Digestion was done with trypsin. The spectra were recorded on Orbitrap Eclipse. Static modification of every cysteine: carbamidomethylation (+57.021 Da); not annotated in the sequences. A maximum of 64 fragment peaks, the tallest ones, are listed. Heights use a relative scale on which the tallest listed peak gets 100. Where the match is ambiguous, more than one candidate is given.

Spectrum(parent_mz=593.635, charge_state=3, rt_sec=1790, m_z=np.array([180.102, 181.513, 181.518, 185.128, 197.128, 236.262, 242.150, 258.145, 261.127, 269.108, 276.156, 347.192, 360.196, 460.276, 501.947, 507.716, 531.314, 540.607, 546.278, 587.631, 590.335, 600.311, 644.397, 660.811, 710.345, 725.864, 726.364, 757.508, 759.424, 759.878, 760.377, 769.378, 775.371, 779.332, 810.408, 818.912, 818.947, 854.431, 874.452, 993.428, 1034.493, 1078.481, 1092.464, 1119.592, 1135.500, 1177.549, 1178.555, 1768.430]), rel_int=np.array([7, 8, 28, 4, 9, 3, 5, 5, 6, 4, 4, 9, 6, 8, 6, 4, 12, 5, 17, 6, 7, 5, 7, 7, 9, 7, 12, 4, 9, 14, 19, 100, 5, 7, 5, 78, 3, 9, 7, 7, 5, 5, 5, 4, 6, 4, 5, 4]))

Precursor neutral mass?
That works out to 1777.883 Da: (m/z − 1.00728) × 3.

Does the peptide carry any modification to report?
No, none.

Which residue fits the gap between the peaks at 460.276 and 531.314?
Gap of 71.038 observed, consistent with residue mass 71.037 for alanine (A).

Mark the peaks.
internal-IA 185.13; b(3) 242.15; y(2)-18 258.15; y(2) 276.16; y(3) 347.19; y(4) 460.28; y(5) 531.31; y(14)(3+) 546.28; precursor-18(3+) 587.63; y(6) 644.40; y(12)(2+) 725.86; y(12)(2+)+i 726.36; y(7) 759.42; y(13)-18(2+) 760.38; y(13)(2+) 769.38; y(14)(2+) 818.91; y(15)(2+) 854.43; y(8) 874.45; b(10) 1135.50

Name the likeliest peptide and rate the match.
AAVSQREYDDIALAEK
How sure: 99%